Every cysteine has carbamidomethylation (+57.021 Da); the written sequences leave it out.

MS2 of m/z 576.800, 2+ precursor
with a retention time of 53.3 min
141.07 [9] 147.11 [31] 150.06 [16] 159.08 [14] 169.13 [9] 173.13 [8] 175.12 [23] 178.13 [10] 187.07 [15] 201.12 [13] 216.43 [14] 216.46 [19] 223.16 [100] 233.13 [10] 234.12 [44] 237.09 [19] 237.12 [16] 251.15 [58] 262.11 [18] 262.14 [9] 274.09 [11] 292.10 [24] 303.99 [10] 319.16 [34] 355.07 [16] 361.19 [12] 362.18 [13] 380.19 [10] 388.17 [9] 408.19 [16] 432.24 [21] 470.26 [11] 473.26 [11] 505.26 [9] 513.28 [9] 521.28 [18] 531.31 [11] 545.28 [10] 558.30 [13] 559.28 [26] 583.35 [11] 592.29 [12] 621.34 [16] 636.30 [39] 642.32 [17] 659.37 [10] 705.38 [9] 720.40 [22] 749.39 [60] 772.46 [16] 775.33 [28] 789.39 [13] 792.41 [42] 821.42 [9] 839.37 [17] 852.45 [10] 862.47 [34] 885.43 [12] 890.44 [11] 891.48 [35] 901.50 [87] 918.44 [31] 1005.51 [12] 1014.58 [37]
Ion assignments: 147.11 is y1 +K | 262.14 is y2 +D | 505.26 is y5 +GSV | 592.29 is y6 +S | 705.38 is y7 +L | 792.41 is y8 +S | 891.48 is y9 +V | 262.11 is b2 +NF | 361.19 is b3 +V | 234.12 is a2
Interpretation: NFVSLSGSVDK
How sure: very strong, 99%
Also possible: n/a
Modified residues: none
Bond coverage: 7 of 10
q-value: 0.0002
Protein: PHD finger protein 3 (PHF3, A0AAA9T2E9)
Residues: 438-448
Observed mass: 1151.585 Da
Looks chimeric with: HIEIQVLGDK, 2+, precursor 576.32. Ions: 251.15 is b2 | 319.16 is y3 | 380.19 is b3 | 432.24 is y4 | 531.31 is y5 | 621.34 is b5 | 659.37 is y6 | 720.40 is b6 | 901.50 is y8 | 1014.58 is y9

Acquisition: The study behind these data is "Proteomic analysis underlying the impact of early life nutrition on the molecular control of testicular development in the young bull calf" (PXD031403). The biological source of the sample is Bos taurus. Sample details: material: testes parenchyma. The digesting enzyme was trypsin. Fragmentation by HCD; spectra measured on Q Exactive.